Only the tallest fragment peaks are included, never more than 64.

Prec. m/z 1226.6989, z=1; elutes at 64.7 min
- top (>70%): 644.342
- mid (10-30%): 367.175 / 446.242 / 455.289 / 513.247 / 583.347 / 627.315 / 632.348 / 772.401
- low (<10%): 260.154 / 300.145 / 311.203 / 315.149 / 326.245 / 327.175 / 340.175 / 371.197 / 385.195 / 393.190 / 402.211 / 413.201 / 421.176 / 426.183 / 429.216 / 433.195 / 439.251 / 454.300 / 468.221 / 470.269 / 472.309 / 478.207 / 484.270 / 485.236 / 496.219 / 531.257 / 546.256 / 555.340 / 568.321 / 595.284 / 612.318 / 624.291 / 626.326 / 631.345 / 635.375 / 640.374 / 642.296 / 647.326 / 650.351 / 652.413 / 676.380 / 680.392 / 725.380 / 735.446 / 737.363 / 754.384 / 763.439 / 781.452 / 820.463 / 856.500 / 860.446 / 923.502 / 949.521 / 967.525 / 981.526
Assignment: VLLEQPTWQL
Assignment confidence: secure, 99%
Mods: none | Formula: C58H91N13O16 | Precursor mass error: +17.1 ppm | Share of listed intensity explained: 57% | Cleavages seen: 6 of 9 | Source protein: Protein CNPPD1 (CNPPD1, Q9BV87) | Location: 210-219 | Order not shown by the fragments: V1-L3, Q9-L10
Fragment matches: 446.242 y3, 644.342 y5, 772.401 y6, 326.245 b3, 455.289 b4, 583.347 b5, 680.392 b6, 781.452 b7, 967.525 b8, 626.326 y5-H2O, 627.315 y5-NH3, 754.384 y6-H2O, 763.439 b7-H2O, 949.521 b8-H2O, 652.413 a6, 315.149 WQ internal, 371.197 LEQ internal, 513.247 QPTW internal

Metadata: Organism(s): Homo sapiens. Recorded for this sample: material: pancreatic islets; clinical group: non-diabetic donor; treatment: none (untreated); extract: HLA class I-bound peptides (W6/32 immunoprecipitation). No protease was added before measurement. Spectrometer: timsTOF SCP.